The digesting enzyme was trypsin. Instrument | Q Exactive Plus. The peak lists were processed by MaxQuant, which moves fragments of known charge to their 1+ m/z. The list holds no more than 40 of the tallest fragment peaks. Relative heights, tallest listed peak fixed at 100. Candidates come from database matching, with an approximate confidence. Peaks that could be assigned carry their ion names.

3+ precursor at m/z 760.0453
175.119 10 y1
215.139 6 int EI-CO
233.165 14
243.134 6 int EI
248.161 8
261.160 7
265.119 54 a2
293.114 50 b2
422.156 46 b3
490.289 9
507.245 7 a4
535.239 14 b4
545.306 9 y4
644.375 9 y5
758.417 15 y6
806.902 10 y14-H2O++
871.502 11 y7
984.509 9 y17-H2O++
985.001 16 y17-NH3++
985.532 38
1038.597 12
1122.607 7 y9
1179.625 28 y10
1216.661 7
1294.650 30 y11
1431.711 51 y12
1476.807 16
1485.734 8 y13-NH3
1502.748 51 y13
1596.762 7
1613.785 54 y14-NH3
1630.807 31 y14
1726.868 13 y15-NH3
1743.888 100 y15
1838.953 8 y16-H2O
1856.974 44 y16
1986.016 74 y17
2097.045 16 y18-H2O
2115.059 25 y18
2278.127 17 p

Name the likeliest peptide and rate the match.
YEEIIQAHDGHNLNVQLER
Confidence: 99%

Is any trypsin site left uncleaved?
None.

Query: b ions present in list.
b2, b3 and b4.

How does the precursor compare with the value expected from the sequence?
Using the theoretical m/z of 760.0452, one obtains an error of +0.1 ppm.